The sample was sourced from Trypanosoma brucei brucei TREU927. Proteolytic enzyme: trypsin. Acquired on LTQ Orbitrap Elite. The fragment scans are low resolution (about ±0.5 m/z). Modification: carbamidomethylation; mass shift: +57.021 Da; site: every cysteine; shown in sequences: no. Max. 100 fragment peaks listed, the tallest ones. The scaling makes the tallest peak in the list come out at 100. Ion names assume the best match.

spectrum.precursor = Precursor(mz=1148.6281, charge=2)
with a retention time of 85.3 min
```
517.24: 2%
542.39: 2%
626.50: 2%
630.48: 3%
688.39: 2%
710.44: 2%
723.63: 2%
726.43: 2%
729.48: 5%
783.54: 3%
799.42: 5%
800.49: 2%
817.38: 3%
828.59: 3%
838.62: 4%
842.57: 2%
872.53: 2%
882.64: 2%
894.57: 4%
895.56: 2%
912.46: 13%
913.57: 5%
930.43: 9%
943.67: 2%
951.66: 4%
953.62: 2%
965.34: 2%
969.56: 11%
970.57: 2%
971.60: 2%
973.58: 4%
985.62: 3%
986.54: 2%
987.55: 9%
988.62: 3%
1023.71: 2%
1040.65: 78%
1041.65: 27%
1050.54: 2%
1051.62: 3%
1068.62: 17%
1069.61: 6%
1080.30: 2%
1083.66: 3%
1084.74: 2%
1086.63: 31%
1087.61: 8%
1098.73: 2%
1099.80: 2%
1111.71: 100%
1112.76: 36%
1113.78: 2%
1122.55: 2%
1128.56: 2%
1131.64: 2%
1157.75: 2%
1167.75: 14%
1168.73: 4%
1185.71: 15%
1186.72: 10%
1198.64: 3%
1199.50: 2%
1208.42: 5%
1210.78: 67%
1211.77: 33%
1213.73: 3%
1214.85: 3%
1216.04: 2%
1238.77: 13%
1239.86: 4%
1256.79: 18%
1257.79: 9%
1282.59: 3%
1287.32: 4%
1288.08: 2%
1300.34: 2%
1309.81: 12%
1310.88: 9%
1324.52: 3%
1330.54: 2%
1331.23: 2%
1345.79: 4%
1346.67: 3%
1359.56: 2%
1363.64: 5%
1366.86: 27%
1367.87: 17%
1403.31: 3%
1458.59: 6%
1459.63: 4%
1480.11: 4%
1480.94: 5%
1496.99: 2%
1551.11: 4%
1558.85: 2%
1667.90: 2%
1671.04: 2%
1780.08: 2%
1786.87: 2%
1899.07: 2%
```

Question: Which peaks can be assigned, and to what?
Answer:
517.24  y4
630.48  y5
729.48  y6
799.42  b7-H2O
800.49  b7-H2O M+1
817.38  b7
828.59  y7
912.46  b8-H2O
913.57  b8-H2O M+1
930.43  b8
943.67  y8
969.56  b9-H2O
970.57  b9-H2O M+1
987.55  b9
988.62  b9 M+1
1040.65  y9
1068.62  b10-H2O
1069.61  b10-H2O M+1
1086.63  b10
1087.61  b10 M+1
1111.71  y10
1112.76  y10 M+1
1157.75  a11
1167.75  b11-H2O
1168.73  b11-H2O M+1
1185.71  b11
1186.72  b11 M+1
1210.78  y11
1211.77  y11 M+1
1238.77  b12-H2O
1239.86  b12-H2O M+1
1256.79  b12
1257.79  b12 M+1
1309.81  y12
1310.88  y12 M+1
1366.86  y13
1367.87  y13 M+1
1551.11  y15
1780.08  b17

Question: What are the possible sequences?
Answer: TLEWSEALGVVAPDVVIQLEK - almost certain, 99%

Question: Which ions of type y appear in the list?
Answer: y4, y5, y6, y7, y8, y9, y10, y11, y12, y13 and y15.

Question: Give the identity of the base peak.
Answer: Assignment for m/z 1111.71: y10, i.e. the last 10 residues (APDVVIQLEK), charge 1+.

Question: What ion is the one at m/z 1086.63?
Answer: What appears at m/z 1086.63 is b10, namely the first 10 residues (TLEWSEALGV), charge 1+.

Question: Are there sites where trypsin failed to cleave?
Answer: Missed cleavages: none.